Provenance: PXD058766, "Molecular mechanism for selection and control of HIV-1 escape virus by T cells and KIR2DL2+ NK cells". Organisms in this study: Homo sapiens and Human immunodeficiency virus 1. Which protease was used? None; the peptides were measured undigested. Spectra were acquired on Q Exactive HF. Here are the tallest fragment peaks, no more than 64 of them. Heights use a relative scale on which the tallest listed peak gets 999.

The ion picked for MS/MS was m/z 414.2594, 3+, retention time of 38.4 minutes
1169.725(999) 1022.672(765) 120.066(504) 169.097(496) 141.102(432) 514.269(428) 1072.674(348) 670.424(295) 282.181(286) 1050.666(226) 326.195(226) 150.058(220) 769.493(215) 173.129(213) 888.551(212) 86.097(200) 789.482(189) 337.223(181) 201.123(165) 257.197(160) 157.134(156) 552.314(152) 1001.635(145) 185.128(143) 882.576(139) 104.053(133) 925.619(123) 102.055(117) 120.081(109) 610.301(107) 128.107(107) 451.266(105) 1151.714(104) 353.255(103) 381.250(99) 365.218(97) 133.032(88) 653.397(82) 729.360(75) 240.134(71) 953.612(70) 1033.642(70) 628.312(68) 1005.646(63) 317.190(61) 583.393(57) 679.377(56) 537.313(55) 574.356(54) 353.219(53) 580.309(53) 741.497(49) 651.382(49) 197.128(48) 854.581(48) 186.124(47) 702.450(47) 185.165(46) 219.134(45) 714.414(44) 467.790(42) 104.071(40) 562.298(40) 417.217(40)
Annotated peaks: 86.097 imm(L/I) | 102.055 y1-H2O | 120.066 y1 | 141.102 a2 | 157.134 internal AL-CO | 169.097 b2 | 185.128 internal AL | 201.123 y2-H2O | 219.134 y2 | 240.134 b3 | 257.197 internal KK | 282.181 internal PAL | 353.219 b4 | 381.250 internal PALV | 574.356 y5 | 702.450 y6 | 789.482 y7 | 888.551 y8 | 1001.635 y9 | 1072.674 y10 | 1151.714 y11-H2O | 1169.725 y11
Interpretation: APALVSKKLNVT 99%
Precursor mass error: +1.0 ppm | Bond coverage: 9 of 11 | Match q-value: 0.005 | Precursor neutral mass: 1239.756 Da | Residues the ladder does not order: K8-N10